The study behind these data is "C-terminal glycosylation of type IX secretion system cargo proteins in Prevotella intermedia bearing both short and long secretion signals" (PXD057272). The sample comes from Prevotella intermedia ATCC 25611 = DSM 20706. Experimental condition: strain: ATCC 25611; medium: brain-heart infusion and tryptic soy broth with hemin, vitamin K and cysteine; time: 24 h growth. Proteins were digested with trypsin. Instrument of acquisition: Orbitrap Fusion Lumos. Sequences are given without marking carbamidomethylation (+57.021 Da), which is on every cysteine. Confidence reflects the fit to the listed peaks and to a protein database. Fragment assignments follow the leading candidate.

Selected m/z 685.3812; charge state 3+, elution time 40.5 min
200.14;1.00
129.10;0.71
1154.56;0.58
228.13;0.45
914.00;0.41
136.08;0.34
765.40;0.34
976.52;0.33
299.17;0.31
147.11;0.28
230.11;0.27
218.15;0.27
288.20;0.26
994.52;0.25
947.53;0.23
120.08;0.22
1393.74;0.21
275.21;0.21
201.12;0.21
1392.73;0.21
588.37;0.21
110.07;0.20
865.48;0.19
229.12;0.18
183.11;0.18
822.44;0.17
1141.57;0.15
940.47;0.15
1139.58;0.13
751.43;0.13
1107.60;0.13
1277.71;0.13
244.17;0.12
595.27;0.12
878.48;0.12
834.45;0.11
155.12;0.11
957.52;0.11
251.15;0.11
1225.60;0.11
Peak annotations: 147.11: y1 | 275.21: y2 | 588.37: y5 | 751.43: y6 | 865.48: y7 | 994.52: y8 | 1107.60: y9 | 1277.71: y11 | 1392.73: y12 | 765.40: y13^2 | 878.48: y15^2 | 914.00: y16^2 | 228.13: b2 | 299.17: b3 | 834.45: b8 | 947.53: b9 | 129.10: y1-H2O | 976.52: y8-H2O | 200.14: a2 | 251.15: int. IH | 110.07: imm H | 136.08: imm Y | 1393.74: y12 M+1
Matches:
#1 NLAIIHN(deam)GIIENYAEIKK: 98%
Modified residues: deamidation on N7; Molecular formula: C93H152N24O28; Calculated monoisotopic mass: 2053.1208 Da; Precursor error: +0.5 ppm; Matched intensity: 66%; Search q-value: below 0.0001; Organism: Prevotella intermedia